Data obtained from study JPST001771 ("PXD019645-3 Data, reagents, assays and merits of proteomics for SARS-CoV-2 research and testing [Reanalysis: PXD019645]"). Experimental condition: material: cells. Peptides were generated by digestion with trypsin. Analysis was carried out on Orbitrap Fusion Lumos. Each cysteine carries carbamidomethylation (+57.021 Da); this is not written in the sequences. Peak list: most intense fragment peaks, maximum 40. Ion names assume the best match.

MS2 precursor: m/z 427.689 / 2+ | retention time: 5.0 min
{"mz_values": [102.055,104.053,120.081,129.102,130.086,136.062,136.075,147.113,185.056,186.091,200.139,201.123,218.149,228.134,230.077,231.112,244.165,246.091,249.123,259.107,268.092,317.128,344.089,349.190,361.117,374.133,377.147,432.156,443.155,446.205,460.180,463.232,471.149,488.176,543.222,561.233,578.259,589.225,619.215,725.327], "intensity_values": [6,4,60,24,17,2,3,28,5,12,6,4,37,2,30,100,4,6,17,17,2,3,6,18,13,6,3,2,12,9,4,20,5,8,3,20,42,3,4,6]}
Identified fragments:
147.113	y1 +K
218.149	y2 +A
349.190	y3 +M
463.232	y4 +N
578.259	y5 +D
725.327	y6 +F
129.102	y1-H2O
130.086	y1-NH3
200.139	y2-H2O
201.123	y2-NH3
446.205	y4-NH3
561.233	y5-NH3
259.107	b2-H2O
374.133	b3-H2O
488.176	b4-H2O
619.215	b5-H2O
102.055	a1
249.123	a2
230.077	int. DN
246.091	int. NM
317.128	int. NMA
361.117	int. DNM
377.147	int. FDN
432.156	int. DNMA
104.053	imm. M
120.081	imm. F
Peptide matches: {"EFDNMAK": "99%"}
Explained intensity: 71%
Bonds covered: 6 of 6
Neutral mass: 853.363 Da
Residues the ladder does not order: none